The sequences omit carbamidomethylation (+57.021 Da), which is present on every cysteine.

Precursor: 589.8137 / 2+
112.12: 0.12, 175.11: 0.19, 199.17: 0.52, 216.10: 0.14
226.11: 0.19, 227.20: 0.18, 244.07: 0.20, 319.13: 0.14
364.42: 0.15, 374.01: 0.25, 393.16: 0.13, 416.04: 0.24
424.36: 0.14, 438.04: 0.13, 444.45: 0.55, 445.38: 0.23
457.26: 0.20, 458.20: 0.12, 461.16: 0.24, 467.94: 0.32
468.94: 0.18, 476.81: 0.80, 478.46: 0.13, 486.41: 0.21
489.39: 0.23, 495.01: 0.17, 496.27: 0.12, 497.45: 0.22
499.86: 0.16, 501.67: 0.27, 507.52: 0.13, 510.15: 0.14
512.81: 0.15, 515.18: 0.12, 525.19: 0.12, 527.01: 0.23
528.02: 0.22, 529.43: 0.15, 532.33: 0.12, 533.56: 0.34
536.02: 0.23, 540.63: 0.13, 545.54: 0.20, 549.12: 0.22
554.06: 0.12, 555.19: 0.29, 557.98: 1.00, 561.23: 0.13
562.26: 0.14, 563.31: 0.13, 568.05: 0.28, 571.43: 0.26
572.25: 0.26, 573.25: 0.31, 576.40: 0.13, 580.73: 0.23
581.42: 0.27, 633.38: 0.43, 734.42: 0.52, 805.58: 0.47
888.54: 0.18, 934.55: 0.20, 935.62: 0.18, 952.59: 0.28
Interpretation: LLM[+15.9949]ATGSDKAR
Estimated probability: 99%
Mods: oxidation on M3; Calculated mass: 1177.6125 Da; Error: +0.3 ppm; Matched intensity: 27%; Measured neutral mass: 1177.613 Da
Annotated peaks: y1 +R 175.11 | y4 +DKA 489.39 | y5 +S 576.40 | y6 +G 633.38 | y7 +T 734.42 | y8 +A 805.58 | y9 +M[+15.9949] 952.59 | y9^2 476.81 | y10^2 +L 533.56 | y9-H2O 934.55 | a2 199.17

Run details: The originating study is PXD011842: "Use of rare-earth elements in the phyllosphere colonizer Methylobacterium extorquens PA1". Taxonomy: Methylorubrum extorquens PA1. Conditions of this sample: strain: PA1; material: bacterial cells. Digestion: trypsin. Tandem mass spectra were obtained on Orbitrap Fusion by means of HCD fragmentation. Fragment masses are of low resolution, good to about 0.5 m/z.